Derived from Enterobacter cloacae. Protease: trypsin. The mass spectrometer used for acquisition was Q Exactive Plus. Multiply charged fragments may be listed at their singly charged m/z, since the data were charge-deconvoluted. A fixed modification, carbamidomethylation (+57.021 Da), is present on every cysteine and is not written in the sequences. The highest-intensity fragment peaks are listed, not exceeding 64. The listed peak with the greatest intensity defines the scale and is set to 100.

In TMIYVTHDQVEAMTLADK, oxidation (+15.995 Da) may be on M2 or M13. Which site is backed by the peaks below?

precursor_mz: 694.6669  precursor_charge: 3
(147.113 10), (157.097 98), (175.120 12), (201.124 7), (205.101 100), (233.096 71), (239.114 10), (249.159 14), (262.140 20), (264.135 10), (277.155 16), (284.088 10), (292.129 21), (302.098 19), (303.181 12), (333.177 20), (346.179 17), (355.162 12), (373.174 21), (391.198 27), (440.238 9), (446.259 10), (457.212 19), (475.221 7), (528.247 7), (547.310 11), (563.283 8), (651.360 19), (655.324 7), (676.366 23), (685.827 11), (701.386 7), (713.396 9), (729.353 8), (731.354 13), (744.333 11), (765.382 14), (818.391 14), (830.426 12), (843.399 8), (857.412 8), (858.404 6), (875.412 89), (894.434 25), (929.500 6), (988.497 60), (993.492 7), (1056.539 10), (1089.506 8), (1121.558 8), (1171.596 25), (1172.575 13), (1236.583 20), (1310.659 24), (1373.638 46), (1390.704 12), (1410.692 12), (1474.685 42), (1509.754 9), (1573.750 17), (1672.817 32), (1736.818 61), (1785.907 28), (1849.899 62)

M13 fits b2 at 233.096, y15 at 1736.818 and y16 at 1849.899; the alternative, M2, fails to. The peptide is TMIYVTHDQVEAM[+15.9949]TLADK; the site is M13.

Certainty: very strong
Peaks accounted for:
147.113 y1
262.140 y2
333.177 y3
446.259 y4
547.310 y5
765.382 y7
993.492 y9
1121.558 y10
1236.583 y11
1373.638 y12
1474.685 y13
1573.750 y14
1736.818 y15
1849.899 y16
233.096 b2
346.179 b3
1089.506 b9
875.412 b15 2+
701.386 y7-CH4SO
830.426 y8-CH4SO
929.500 y9-CH4SO
1172.575 y11-CH4SO
1410.692 y13-CH4SO
1509.754 y14-CH4SO
1672.817 y15-CH4SO
1785.907 y16-CH4SO
685.827 b12-H2O 2+
205.101 a2
201.124 VT internal
239.114 TH internal
249.159 IY-CO internal
277.155 IY internal